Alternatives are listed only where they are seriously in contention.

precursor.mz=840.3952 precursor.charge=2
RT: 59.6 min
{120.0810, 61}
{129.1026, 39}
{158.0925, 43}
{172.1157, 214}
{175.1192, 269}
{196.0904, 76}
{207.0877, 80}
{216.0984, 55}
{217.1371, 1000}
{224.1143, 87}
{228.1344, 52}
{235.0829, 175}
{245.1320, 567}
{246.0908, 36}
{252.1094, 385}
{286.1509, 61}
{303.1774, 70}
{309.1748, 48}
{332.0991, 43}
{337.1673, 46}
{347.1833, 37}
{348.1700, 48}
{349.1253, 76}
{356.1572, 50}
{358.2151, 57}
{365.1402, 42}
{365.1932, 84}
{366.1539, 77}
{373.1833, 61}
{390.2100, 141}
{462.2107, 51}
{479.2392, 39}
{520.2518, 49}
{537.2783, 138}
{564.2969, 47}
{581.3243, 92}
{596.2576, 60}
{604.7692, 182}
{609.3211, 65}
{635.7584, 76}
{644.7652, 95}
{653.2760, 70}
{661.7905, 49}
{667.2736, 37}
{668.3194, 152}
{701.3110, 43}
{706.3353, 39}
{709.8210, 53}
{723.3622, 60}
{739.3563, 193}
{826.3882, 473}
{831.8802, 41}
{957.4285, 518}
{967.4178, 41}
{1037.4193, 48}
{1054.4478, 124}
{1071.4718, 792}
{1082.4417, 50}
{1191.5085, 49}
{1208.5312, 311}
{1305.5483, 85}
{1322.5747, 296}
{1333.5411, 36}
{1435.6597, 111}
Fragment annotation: 175.1192: y_1 +R | 303.1774: y_2 +Q | 390.2100: y_3 +S | 537.2783: y_4 +F | 668.3194: y_5 +M | 739.3563: y_6 +A | 826.3882: y_7 +S | 957.4285: y_8 +M | 1071.4718: y_9 +N | 1208.5312: y_10 +H | 604.7692: y_10++ | 1322.5747: y_11 +N | 661.7905: y_11++ | 1435.6597: y_12 +I | 245.1320: b_2 +MI | 358.2151: b_3 +I | 609.3211: b_5 +NH | 723.3622: b_6 +N | 158.0925: y_1-NH3 | 286.1509: y_2-NH3 | 373.1833: y_3-NH3 | 520.2518: y_4-NH3 | 1054.4478: y_9-NH3 | 1191.5085: y_10-NH3 | 596.2576: y_10-NH3++ | 1305.5483: y_11-NH3 | 653.2760: y_11-NH3++ | 709.8210: y_12-NH3++ | 706.3353: b_6-NH3 | 462.2107: b_8-H2O++ | 217.1371: a_2 | 581.3243: a_5 | 831.8802: precursor-NH3++ | 216.0984: internal SQ | 224.1143: internal NH-CO | 228.1344: internal IN | 246.0908: internal NM | 252.1094: internal NH | 365.1932: internal INH | 366.1539: internal NHN | 479.2392: internal INHN | 120.0810: Imm-F
Plausible peptides: {"MIINHNMSAMFSQR": "99%"}
Mods: none
Formula: C70H114N22O20S3
Calculated monoisotopic mass: 1678.7742 Da
Precursor error: +1.0 ppm
Taxon: Treponema denticola
Neutral mass: 1678.776 Da

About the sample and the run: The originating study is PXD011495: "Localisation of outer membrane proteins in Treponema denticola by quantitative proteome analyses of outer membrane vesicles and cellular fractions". Sampled organism(s): Treponema denticola ATCC 35405. Sample conditions: strain: ATCC 35405. Peptides were generated by digestion with trypsin. Tandem mass spectra were obtained on Q Exactive by means of HCD fragmentation.